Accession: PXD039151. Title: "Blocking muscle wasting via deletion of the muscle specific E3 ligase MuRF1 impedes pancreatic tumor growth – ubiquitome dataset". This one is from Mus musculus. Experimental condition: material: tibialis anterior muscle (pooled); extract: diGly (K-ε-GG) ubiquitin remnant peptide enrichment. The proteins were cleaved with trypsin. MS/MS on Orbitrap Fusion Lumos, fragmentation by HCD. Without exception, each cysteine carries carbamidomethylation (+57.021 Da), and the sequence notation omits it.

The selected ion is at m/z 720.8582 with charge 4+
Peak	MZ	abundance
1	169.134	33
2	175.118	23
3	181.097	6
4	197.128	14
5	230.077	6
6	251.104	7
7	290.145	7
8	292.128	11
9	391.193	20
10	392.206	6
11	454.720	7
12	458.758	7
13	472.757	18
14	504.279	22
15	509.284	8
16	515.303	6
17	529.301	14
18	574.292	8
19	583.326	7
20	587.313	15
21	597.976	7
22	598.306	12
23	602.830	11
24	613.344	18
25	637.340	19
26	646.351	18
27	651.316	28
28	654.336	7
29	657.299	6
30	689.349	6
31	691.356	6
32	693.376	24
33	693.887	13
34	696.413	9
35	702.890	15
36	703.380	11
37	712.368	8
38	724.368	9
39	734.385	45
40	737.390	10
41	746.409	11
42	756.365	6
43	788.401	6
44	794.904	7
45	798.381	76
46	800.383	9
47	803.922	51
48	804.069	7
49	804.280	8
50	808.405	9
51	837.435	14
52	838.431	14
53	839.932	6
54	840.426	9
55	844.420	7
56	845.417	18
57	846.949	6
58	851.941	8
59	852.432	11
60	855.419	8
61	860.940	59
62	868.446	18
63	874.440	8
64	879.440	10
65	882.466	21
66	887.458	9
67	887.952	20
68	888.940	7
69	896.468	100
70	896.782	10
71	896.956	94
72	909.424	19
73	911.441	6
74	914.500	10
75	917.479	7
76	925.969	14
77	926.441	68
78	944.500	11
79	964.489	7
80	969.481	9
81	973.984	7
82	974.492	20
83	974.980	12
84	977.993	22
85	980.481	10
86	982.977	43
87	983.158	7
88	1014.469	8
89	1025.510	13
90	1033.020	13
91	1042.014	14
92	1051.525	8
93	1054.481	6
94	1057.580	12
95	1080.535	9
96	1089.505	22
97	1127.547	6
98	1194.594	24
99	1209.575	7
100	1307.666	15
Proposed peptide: KRQEAPPHIFSISDNAYQFM[Oxidation]LTDR (confidence 0.99)
Chemical formula: C127H194N36O39S; Theoretical neutral mass: 2879.4025 Da; Error: +0.4 ppm; Cleavages seen: 17 of 23; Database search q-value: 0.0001; Measured neutral mass: 2879.404 Da; Residues the ladder does not order: K1-A5, P6-H8
Explained peaks:
ion	m/z
y1	175.118
int(DN)	230.077
y2	290.145
int(YQ)	292.128
y3	391.193
y7-H2O 2+	454.720
b8 2+	472.757
y4	504.279
b9 2+	529.301
b15 3+	574.292
y5-CH4SO	587.313
b16 3+	597.976
b16 3+ 13C	598.306
b10 2+	602.830
b5	613.344
b11-H2O 2+	637.340
b11 2+	646.351
y5	651.316
b6-NH3	693.376
b12-H2O 2+	693.887
b12 2+	702.890
y6-CH4SO	734.385
b13-H2O 2+	737.390
b13 2+	746.409
b14-H2O 2+	794.904
y6	798.381
b14 2+	803.922
b15-H2O 2+	851.941
b15-NH3 2+	852.432
b15 2+	860.940
b16-H2O 2+	887.458
b16-NH3 2+	887.952
b16 2+	896.468
y7-NH3	909.424
y7	926.441
b8	944.500
b17-NH3 2+	969.481
b17 2+	977.993
y8-CH4SO	1025.510
b18-H2O 2+	1033.020
b18 2+	1042.014
b9	1057.580
y8	1089.505